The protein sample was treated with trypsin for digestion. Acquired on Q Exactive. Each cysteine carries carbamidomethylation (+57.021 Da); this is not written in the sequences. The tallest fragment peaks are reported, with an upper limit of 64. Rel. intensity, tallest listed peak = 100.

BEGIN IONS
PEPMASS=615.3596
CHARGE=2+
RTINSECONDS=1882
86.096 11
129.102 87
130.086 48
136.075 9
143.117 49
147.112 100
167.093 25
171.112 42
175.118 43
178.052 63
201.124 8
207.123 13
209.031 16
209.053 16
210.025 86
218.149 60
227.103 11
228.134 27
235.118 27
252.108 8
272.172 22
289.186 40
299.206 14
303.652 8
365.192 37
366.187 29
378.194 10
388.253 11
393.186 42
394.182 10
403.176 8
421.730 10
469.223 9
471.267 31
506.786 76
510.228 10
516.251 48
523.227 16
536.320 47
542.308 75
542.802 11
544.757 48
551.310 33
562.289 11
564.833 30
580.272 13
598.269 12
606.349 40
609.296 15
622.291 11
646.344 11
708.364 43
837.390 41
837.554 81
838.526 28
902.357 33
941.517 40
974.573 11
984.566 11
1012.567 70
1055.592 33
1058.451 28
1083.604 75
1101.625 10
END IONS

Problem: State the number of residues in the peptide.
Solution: Number of residues: 12.

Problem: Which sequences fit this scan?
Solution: {"TGPHPRPVVAAK": "near certain"}

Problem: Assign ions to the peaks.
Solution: 129.102 = y1-H2O, 130.086 = y1-NH3, 143.117 = internal VA-CO, 147.112 = y1, 171.112 = internal VA, 201.124 = y2-NH3, 207.123 = internal PH-CO, 218.149 = y2, 228.134 = a3, 235.118 = internal PH, 289.186 = y3, 365.192 = a4, 388.253 = y4, 393.186 = b4, 421.730 = b8^2, 471.267 = b9^2, 506.786 = b10^2, 536.320 = y10^2, 542.308 = b11^2, 564.833 = y11^2, 606.349 = parent-H2O^2, 646.344 = b6, 941.517 = b9, 974.573 = y9, 984.566 = a10, 1012.567 = b10, 1083.604 = b11

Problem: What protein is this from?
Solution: Uncharacterized protein (RAM_32785, A0A9R0UBT2), residues 65 to 76.